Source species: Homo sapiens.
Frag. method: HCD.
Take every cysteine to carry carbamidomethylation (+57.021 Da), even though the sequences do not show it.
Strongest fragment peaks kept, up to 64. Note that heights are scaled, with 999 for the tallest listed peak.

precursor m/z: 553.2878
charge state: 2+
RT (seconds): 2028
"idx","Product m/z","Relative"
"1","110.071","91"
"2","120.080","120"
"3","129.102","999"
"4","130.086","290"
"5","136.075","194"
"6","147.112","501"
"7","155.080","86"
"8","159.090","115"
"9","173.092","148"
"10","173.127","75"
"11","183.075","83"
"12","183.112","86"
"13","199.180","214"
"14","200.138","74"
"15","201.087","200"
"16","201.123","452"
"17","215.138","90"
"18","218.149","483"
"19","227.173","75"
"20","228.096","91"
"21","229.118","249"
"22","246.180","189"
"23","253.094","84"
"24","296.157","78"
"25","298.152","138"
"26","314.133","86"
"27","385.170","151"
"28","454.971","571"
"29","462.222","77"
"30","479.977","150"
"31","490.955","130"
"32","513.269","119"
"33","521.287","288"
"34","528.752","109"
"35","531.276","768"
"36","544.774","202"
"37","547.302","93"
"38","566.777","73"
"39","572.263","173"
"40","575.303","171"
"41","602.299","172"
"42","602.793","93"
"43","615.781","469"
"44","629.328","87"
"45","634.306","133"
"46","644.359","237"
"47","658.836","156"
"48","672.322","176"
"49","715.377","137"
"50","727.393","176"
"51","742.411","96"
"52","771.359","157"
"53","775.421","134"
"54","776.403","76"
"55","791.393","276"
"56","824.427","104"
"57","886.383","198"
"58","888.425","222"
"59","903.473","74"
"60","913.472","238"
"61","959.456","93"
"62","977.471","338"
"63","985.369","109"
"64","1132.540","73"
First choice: KWM[+15.9949]IPSEAK
Match confidence: 99%
Alternative assignments: -
Elemental formula: C50H80N12O14S
Calculated monoisotopic mass: 1104.5638 Da
Matched intensity: 53%
Bonds covered: 6 of 8
Protein: Isocitrate dehydrogenase [NAD] subunit alpha, mitochondrial (IDH3A, P50213)
Residues: 77-85
Organism: Homo sapiens
Observed mass: 1104.561 Da
Peak annotations: 147.112 = y1 +K, 218.149 = y2 +A, 531.276 = y5 +PSE, 644.359 = y6 +I, 791.393 = y7 +M[+15.9949], 977.471 = y8 +W, 575.303 = b4, 888.425 = b7 +PSE, 959.456 = b8 +A, 129.102 = y1-H2O, 130.086 = y1-NH3, 200.138 = y2-H2O, 201.123 = y2-NH3, 513.269 = y5-H2O, 727.393 = y7-CH4SO, 913.472 = y8-CH4SO, 298.152 = b2-NH3, 824.427 = b7-CH4SO, 547.302 = a4, 521.287 = precursor-CH4SO++, 544.774 = precursor-NH3++, 314.133 = int. PSE, 385.170 = int. PSEA, 159.090 = immonium W